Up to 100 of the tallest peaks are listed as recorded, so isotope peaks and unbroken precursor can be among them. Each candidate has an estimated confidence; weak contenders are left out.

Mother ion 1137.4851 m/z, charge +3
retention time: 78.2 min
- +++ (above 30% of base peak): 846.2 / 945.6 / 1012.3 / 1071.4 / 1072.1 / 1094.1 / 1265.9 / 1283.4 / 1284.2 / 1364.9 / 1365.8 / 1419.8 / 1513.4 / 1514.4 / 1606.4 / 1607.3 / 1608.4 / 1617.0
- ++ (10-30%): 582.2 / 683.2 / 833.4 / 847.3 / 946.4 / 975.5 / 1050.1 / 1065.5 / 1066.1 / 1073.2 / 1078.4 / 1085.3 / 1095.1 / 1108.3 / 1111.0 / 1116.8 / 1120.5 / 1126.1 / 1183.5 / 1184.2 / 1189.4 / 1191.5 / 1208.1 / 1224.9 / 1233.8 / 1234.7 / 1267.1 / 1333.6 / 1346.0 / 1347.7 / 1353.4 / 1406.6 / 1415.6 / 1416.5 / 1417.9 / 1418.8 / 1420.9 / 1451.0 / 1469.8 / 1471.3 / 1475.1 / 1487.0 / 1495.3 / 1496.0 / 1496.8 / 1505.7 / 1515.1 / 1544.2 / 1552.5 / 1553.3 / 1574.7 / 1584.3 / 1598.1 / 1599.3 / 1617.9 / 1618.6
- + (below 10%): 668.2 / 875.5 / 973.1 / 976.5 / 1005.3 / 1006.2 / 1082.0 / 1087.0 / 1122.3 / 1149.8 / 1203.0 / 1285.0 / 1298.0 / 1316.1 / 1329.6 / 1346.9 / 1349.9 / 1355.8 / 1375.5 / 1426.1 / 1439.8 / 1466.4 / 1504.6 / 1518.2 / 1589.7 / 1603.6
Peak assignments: 582.2 [y4] | 683.2 [y5 +T] | 846.2 [y6 +Y] | 945.6 [y7 +V] | 973.1 [y15++] | 1094.1 [y17++ +EL] | 1265.9 [y20++ +MLV] | 1469.8 [y23++ +TM(+15.99)C(+57.02)] | 1513.4 [y24++ +S] | 1606.4 [y25++ +W] | 1071.4 [y25+++] | 1012.3 [b8] | 1603.6 [b13] | 1082.0 [b18++] | 1233.8 [b20++ +RF] | 1283.4 [b21++ +V] | 1364.9 [b22++ +Y] | 1495.3 [b24++ +TC(+57.02)] | 1617.0 [b26++ +NE] | 847.3 [y6 M+1] | 946.4 [y7 M+1]
ID: AQWSTM(+15.99)C(+57.02)MLVELHTQSQDRFVYTC(+57.02)NEC(+57.02)
Confidence in the match: fair, 65%
Close rivals: AQWSTMC(+57.02)M(+15.99)LVELHTQSQDRFVYTC(+57.02)NEC(+57.02) (speculative, 30%)
The peaks do not settle the modification site.
Protein's organism: Homo sapiens
Precursor neutral mass: 3409.433 Da

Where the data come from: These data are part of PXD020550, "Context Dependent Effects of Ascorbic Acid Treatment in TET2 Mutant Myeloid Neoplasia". Sample from Homo sapiens. Protease for the digest: trypsin. Measured on LTQ Orbitrap Elite (CID). Fragments were measured at unit resolution, so match them within 0.5 m/z.